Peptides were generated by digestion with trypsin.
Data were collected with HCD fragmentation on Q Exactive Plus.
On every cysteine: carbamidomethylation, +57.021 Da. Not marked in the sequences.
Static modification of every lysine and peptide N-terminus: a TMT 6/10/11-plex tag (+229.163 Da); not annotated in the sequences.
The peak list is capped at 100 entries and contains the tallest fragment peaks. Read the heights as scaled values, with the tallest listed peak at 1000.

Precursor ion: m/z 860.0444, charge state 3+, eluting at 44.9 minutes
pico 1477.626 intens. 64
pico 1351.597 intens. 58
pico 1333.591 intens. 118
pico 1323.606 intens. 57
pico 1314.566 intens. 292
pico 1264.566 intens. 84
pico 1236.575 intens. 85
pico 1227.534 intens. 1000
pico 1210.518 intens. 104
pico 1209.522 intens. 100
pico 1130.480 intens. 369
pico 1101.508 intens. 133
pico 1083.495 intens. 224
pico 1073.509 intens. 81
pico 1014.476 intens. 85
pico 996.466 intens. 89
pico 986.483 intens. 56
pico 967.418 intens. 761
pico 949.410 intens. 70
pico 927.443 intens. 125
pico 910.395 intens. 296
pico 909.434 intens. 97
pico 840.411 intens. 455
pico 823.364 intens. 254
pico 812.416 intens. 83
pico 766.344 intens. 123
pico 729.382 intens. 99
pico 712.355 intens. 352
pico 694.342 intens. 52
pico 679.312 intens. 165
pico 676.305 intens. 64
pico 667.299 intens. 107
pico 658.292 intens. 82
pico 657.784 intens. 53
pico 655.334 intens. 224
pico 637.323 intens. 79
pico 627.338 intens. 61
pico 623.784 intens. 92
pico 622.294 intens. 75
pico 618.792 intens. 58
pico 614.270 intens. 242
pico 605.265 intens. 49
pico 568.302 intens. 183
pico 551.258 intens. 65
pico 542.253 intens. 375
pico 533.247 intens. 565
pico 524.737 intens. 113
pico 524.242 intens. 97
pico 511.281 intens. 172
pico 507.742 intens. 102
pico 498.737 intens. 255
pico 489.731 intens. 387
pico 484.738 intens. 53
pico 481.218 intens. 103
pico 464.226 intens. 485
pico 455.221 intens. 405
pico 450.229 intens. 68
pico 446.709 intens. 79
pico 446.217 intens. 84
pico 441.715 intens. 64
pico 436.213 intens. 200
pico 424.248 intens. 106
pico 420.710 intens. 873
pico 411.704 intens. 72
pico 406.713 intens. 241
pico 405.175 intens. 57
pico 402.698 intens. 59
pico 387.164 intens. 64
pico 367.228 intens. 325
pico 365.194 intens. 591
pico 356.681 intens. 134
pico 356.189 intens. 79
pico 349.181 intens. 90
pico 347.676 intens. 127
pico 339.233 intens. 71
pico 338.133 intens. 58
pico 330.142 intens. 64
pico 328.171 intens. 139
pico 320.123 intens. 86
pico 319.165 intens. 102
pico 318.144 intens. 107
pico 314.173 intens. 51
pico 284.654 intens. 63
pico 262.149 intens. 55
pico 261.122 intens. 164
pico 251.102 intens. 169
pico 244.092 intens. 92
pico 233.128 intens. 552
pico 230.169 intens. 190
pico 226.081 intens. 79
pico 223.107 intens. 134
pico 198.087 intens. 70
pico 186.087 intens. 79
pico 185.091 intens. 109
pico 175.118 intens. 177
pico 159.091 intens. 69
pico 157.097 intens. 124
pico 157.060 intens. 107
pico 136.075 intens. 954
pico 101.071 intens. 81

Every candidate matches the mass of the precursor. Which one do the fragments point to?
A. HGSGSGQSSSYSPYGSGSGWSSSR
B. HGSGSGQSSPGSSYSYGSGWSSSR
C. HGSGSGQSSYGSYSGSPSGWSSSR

A
Matched b and y ions stand at 36 for A, 23 for B and 22 for C.

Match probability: 0.99
Peak assignments: 101.07 immonium Q | 136.08 immonium Y | 157.10 SP-28 internal | 159.09 immonium W | 175.12 y1 | 185.09 SP internal | 186.09 GQ internal | 223.11 SY-28 internal | 230.17 whole tag | 233.13 PY-28 internal | 251.10 SY internal | 261.12 PY internal | 262.15 y2 | 284.65 b4^2 | 318.14 PYG internal | 319.17 b5-18^2 | 320.12 SSY-18 internal | 328.17 b5^2 | 330.14 GSGQ internal | 338.13 SSY internal | 339.23 a1 | 347.68 b6-18^2 | 349.18 y3 | 356.68 b6^2 | 367.23 b1 | 405.18 SPYG internal | 411.70 b7-18^2 | 420.71 b7^2 | 424.25 b2 | 436.21 y4 | 455.22 b8-18^2 | 464.23 b8^2 | 498.74 b9-18^2 | 507.74 b9^2 | 511.28 b3 | 542.25 b10-18^2 | 551.26 b10^2 | 568.30 b4 | 605.27 y5-17 | 614.27 y12^2 | 622.29 y5 | 623.78 b11-18^2 | 627.34 a5 | 637.32 b5-18 | 655.33 b5 | 657.78 y13^2 | 658.29 y13^2 isotope | 667.30 b12-18^2 | 676.31 b12^2 | 679.31 y6 | 694.34 b6-18 | 712.36 b6 | 766.34 y7 | 812.42 a7 | 823.36 y8 | 840.41 b7 | 909.43 b8-18 | 910.40 y9 | 927.44 b8 | 949.41 y10-18 | 967.42 y10 | 986.48 a9 | 996.47 b9-18 | 1014.48 b9 | 1073.51 a10 | 1083.50 b10-18 | 1101.51 b10 | 1130.48 y11 | 1209.52 y12-18 | 1210.52 y12-18 isotope | 1227.53 y12 | 1236.58 a11 | 1264.57 b11 | 1314.57 y13 | 1323.61 a12 | 1333.59 b12-18 | 1351.60 b12 | 1477.63 y14